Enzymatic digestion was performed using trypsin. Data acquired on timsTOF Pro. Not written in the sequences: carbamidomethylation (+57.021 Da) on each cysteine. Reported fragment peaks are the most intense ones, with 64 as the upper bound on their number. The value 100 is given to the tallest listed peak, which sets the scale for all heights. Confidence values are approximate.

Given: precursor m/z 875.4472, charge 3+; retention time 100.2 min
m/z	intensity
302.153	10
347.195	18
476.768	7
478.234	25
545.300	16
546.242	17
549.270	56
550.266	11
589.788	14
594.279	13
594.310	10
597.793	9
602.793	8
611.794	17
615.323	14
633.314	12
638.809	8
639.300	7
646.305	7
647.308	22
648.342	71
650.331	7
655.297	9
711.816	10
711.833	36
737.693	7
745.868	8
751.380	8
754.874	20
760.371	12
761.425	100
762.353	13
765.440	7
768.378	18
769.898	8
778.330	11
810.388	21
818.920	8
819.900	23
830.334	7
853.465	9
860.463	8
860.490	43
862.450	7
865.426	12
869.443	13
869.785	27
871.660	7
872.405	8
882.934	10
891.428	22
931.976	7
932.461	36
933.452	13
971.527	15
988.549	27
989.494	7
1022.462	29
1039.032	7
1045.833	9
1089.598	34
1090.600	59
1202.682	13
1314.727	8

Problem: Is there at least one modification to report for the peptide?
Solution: Negative.

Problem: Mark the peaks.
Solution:
y3 347.195
y4 478.234
y5 549.270
y6 648.342
y7 761.425
y8 860.490
y9 988.549
y10 1089.598
y10²⁺ 545.300
y11 1202.682
b7 778.330
b8 891.428
b9 1022.462
b11²⁺ 611.794
b12²⁺ 647.308
b13²⁺ 711.833
b14²⁺ 768.378
b16²⁺ 882.934
b17²⁺ 932.461
y9-NH3 971.527
b10-H2O²⁺ 546.242
b11-H2O²⁺ 602.793
b15-NH3²⁺ 810.388
p-H2O³⁺ 869.443
p-NH3³⁺ 869.785
internal GLM 302.153

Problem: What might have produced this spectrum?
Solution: FDKESNGLMSLAELTQVLVAMAEK
Reliability: 0.99

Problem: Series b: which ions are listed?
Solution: b7, b8, b9, b11, b12, b13, b14, b16 and b17.